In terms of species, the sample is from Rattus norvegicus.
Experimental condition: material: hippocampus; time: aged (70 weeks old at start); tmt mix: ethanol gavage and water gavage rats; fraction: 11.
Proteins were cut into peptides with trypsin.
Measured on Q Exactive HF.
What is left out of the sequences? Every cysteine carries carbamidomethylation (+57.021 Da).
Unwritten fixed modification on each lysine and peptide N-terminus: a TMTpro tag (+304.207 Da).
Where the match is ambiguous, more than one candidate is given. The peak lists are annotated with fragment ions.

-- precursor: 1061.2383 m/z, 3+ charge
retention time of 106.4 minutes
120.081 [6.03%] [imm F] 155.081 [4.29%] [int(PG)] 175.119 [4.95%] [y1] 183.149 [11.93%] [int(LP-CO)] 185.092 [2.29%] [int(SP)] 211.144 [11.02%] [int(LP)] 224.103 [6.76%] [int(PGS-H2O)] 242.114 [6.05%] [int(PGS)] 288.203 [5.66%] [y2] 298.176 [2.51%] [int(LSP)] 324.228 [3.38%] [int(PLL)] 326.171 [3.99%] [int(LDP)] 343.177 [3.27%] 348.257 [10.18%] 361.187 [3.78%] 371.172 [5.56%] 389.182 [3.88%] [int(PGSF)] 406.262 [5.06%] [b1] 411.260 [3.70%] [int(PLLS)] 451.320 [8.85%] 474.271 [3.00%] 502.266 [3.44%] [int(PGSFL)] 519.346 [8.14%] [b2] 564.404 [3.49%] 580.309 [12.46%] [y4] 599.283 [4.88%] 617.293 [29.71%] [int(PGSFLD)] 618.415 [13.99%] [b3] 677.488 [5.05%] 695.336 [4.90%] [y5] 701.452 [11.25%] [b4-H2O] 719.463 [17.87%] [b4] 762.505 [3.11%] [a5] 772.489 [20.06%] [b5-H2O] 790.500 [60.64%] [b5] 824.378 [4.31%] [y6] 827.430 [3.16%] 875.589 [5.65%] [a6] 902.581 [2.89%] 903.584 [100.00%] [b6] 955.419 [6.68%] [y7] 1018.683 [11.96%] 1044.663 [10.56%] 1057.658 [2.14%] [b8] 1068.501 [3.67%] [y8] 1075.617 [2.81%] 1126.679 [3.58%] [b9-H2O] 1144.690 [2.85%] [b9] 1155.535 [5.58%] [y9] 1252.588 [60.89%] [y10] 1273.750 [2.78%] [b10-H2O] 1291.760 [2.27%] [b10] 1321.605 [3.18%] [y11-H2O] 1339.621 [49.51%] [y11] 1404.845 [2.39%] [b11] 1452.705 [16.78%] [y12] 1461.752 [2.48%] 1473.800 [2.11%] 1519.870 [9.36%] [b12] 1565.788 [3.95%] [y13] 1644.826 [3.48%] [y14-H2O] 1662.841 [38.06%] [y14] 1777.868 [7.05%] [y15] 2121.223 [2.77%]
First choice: TIVTALPGSFLDPLLSPSLMEDYELR
Estimated confidence: firm
Modified residues: only the fixed ones
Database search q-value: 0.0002
Protein match: EFR3 homolog A (Efr3a, A0ABK0LXL3)
Taxon: Rattus norvegicus
Observed mass: 3180.693 Da
Stretches of unproven order: P7-G8, Y23-E24